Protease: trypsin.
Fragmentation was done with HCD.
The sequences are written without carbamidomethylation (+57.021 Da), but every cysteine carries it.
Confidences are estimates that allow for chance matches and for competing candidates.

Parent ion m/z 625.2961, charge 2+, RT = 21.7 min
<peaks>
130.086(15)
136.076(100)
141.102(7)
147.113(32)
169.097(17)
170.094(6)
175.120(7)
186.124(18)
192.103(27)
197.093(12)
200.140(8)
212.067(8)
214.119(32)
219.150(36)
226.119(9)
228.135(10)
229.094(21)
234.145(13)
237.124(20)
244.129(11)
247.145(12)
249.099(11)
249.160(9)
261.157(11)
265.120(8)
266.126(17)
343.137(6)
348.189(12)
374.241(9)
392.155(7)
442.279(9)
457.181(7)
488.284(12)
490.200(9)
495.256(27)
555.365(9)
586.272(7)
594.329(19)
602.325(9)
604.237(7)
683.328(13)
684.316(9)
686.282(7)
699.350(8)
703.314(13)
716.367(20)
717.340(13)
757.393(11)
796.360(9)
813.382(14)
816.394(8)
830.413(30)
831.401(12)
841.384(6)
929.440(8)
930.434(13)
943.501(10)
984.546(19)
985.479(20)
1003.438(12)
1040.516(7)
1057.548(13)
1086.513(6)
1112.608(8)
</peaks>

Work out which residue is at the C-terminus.
Lysine (K)

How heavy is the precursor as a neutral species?
By the relation M = (m/z − 1.00728) × 2, M is 1248.578 Da.

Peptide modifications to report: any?
None.

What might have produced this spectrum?
YTNNYVFNSK, high

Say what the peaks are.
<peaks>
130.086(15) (y1-NH3)
136.076(100) (imm Y)
141.102(7) (unknown)
147.113(32) (y1)
169.097(17) (unknown)
170.094(6) (unknown)
175.120(7) (unknown)
186.124(18) (unknown)
192.103(27) (unknown)
197.093(12) (unknown)
200.140(8) (unknown)
212.067(8) (unknown)
214.119(32) (unknown)
219.150(36) (unknown)
226.119(9) (unknown)
228.135(10) (unknown)
229.094(21) (unknown)
234.145(13) (y2)
237.124(20) (a2)
244.129(11) (unknown)
247.145(12) (unknown)
249.099(11) (unknown)
249.160(9) (unknown)
261.157(11) (unknown)
265.120(8) (b2)
266.126(17) (unknown)
343.137(6) (unknown)
348.189(12) (y3)
374.241(9) (unknown)
392.155(7) (internal NNY)
442.279(9) (unknown)
457.181(7) (unknown)
488.284(12) (unknown)
490.200(9) (unknown)
495.256(27) (y4)
555.365(9) (unknown)
586.272(7) (unknown)
594.329(19) (y5)
602.325(9) (unknown)
604.237(7) (unknown)
683.328(13) (unknown)
684.316(9) (unknown)
686.282(7) (unknown)
699.350(8) (unknown)
703.314(13) (unknown)
716.367(20) (unknown)
717.340(13) (unknown)
757.393(11) (y6)
796.360(9) (unknown)
813.382(14) (unknown)
816.394(8) (unknown)
830.413(30) (unknown)
831.401(12) (unknown)
841.384(6) (unknown)
929.440(8) (unknown)
930.434(13) (unknown)
943.501(10) (unknown)
984.546(19) (unknown)
985.479(20) (y8)
1003.438(12) (unknown)
1040.516(7) (unknown)
1057.548(13) (unknown)
1086.513(6) (y9)
1112.608(8) (unknown)
</peaks>
Probably mixed in: VNMDKDINLNNNNNIK (3+), giving b2 214.119, y3 374.241, y4 488.284, y5 602.325, b6 703.314, y6 716.367, b7 816.394, y7 830.413, b8 930.434, y8 943.501, y9 1057.548